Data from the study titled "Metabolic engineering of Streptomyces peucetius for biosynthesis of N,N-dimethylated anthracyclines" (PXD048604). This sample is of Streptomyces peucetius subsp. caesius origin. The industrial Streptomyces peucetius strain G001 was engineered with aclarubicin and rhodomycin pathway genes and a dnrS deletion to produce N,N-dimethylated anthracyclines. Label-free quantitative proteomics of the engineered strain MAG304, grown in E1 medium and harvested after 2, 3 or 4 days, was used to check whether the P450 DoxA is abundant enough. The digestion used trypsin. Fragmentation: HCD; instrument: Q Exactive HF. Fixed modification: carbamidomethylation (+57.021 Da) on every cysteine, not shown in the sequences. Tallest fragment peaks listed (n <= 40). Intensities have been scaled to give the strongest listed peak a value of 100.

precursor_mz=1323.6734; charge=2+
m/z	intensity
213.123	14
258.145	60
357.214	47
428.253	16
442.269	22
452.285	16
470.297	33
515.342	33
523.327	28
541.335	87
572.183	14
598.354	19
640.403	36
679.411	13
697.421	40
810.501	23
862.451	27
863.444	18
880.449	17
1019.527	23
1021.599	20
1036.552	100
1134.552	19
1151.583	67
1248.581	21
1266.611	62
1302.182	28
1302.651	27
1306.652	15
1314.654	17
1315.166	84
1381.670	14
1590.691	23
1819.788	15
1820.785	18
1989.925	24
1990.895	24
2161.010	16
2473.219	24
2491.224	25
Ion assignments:
mz,ion
258.15,b3
357.21,b4
452.29,b5-H2O
470.30,b5
515.34,y4
523.33,b6-H2O
541.34,b6
572.18,int. PEDDD
640.40,b7
679.41,b8-H2O
697.42,b8
810.50,b9
1019.53,y9-NH3
1021.60,b12-H2O
1036.55,y9
1134.55,y10-NH3
1151.58,y10
1266.61,y11
1315.17,parent-NH3++
1590.69,y14-NH3
1989.93,y19-NH3
First choice: SAVVLAVGLGTAPEDDDAYGTEALRR - good, 90%
Formula: C113H184N32O41
Error: +1.0 ppm
Share of listed intensity explained: 69%
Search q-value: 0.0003
Neutral mass: 2645.332 Da
Residues whose order the peaks leave open: S1-V3, G10-D15, A18-E22, A23-R26